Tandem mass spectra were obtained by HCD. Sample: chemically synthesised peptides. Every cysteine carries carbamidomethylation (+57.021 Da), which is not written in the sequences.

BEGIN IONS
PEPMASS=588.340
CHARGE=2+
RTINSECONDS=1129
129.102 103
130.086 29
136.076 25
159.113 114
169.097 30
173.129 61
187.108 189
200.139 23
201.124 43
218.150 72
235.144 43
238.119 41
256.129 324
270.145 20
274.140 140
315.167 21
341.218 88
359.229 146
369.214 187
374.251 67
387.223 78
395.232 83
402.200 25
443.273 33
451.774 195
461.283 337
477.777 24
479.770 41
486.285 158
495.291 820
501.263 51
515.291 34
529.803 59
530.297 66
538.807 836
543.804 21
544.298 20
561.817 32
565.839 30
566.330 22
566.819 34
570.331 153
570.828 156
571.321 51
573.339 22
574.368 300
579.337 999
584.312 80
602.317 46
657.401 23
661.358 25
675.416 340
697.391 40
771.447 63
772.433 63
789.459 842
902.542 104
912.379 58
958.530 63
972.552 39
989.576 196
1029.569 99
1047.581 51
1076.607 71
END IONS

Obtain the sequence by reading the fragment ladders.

The precursor m/z of 588.340 at charge 2+ translates to a neutral mass of 1174.665 Da.

For the y series, read from the C-terminus and start from water plus a proton (19.018):
y2 218.150: +199.132 = a gap consistent with A + K
y3 374.251: +156.101 = R
y4 461.283: +87.032 = S
y5 574.368: +113.085 = L/I
y6 675.416: +101.048 = T
y7 789.459: +114.043 = N
y8 902.542: +113.083 = L/I
y9 989.576: +87.034 = S
y10 1076.607: +87.031 = S
Last y ion to MH+: 99.07 = V

Starting from a proton (1.007), the b series reads from the N-terminus:
b2 187.108: +186.101 = a gap consistent with S + V
b3 274.140: +87.032 = S
b4 387.223: +113.083 = L/I
b5 501.263: +114.040 = N
b6 602.317: +101.054 = T
b? 958.530: +356.213 = residues left unassigned
b? 1029.569: +71.039 = A
Last b ion to MH+ minus water: 128.09 = K

Match: VSSINTISRAK, calculated mass 1174.667 Da. The steps do not tell L from I, so the letters chosen there are not shown by the ladders.

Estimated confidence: 99%
Assigned peaks: [(129.102, "y1-H2O"), (130.086, "y1-NH3"), (159.113, "a2"), (169.097, "b2-H2O"), (187.108, "b2"), (200.139, "y2-H2O"), (201.124, "y2-NH3"), (218.150, "y2"), (256.129, "b3-H2O"), (274.140, "b3"), (315.167, "int SIN"), (359.229, "a4"), (369.214, "b4-H2O"), (374.251, "y3"), (387.223, "b4"), (395.232, "y7++"), (402.200, "int SSIN"), (443.273, "y4-H2O"), (451.774, "y8++"), (461.283, "y4"), (479.770, "b9++"), (486.285, "y9-H2O++"), (495.291, "y9++"), (501.263, "b5"), (515.291, "b10++"), (529.803, "y10-H2O++"), (530.297, "y10-NH3++"), (538.807, "y10++"), (574.368, "y5"), (579.337, "prec-H2O++"), (602.317, "b6"), (657.401, "y6-H2O"), (675.416, "y6"), (697.391, "b7-H2O"), (771.447, "y7-H2O"), (772.433, "y7-NH3"), (789.459, "y7"), (902.542, "y8"), (958.530, "b9"), (972.552, "y9-NH3"), (989.576, "y9"), (1029.569, "b10"), (1076.607, "y10")]